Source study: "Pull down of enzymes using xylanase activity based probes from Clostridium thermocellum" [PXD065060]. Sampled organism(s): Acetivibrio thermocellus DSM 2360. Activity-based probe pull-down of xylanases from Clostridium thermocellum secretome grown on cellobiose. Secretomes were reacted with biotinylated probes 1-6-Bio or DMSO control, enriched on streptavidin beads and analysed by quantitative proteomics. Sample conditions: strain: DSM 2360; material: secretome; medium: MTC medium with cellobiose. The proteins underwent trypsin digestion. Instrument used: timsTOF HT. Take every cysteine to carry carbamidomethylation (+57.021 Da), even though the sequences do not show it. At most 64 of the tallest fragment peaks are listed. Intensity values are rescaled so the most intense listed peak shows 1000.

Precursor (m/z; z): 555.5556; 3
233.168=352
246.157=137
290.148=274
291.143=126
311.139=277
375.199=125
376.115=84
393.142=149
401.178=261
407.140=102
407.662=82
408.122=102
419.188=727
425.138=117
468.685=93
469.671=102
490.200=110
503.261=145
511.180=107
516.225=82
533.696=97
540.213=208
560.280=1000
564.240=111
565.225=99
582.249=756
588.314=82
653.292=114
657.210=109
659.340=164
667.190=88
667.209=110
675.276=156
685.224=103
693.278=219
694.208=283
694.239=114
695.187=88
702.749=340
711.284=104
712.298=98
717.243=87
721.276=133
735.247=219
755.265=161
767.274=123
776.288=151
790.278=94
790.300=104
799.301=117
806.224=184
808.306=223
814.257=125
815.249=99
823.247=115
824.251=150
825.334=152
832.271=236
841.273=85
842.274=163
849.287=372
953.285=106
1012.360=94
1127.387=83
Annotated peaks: 233.17 = a2+, 290.15 = y2+, 393.14 = internal YND, 401.18 = y3-H2O+, 419.19 = y3+, 564.24 = y4-H2O+, 565.23 = y4-NH3+, 582.25 = y4+, 653.29 = b5+, 694.24 = y10-NH3++, 702.75 = y10++, 717.24 = y5-H2O+, 735.25 = y5+, 767.27 = y11-H2O++, 776.29 = y11++, 832.27 = y6-NH3+, 849.29 = y6+, 1012.36 = y7+, 1127.39 = y8+
Match: LFYNDYNEYEDR with an aluminium ion in place of three protons (+23.958 Da) (unlocalised)
Conf.: 90%
Not ruled out: none in contention
Source protein: Beta-xylanase (Cthe_1838, A3DGI0)
Position in protein: 403-414
Precursor neutral mass: 1663.645 Da